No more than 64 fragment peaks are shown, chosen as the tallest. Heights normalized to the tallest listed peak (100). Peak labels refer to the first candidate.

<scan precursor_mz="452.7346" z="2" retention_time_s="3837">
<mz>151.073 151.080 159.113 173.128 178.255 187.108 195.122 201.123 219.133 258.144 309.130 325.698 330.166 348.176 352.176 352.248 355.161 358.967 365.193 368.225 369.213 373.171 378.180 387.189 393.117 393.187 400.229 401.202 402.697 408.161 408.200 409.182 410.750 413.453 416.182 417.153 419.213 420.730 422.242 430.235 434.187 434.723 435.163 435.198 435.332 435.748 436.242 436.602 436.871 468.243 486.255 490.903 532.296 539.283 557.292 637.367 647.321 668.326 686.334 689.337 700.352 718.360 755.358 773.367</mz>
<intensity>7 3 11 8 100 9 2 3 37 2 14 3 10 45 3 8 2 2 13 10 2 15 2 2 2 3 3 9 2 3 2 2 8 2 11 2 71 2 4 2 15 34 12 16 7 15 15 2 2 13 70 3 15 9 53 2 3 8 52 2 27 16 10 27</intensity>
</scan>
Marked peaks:
y2 219.133
y3 348.176
y4 419.213
y5 532.296
y6 647.321
y7 718.360
b2 187.108
b3 258.144
b4 373.171
b5 486.255
b6 557.292
b7 686.334
b8 773.367
y2-H2O 201.123
y3-H2O 330.166
y4-H2O 401.202
y7-H2O 700.352
b4-H2O 355.161
b5-H2O 468.243
b6-H2O 539.283
b7-H2O 668.326
b8-H2O 755.358
a2 159.113
Interpretation: SVADLAESI (99%)
Monoisotopic mass: 903.4549 Da
Precursor mass error: -0.3 ppm
Intensity explained: 59%
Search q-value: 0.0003
From protein: L-lactate dehydrogenase A chain (LDHA, P00338)
Protein positions: 255-263
Protein's organism: Homo sapiens
Precursor neutral mass: 903.455 Da

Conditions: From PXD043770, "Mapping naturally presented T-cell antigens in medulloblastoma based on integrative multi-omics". Source organism: Homo sapiens. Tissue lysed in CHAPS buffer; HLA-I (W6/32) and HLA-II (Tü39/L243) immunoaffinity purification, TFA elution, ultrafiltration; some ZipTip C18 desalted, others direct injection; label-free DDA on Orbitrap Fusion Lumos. Sample conditions: material: brain tumor tissue; clinical group: medulloblastoma; extract: HLA class I immunoprecipitation (W6/32). Measurement was carried out with no protease digestion. The instrument was Orbitrap Fusion Lumos, and the fragmentation method was CID.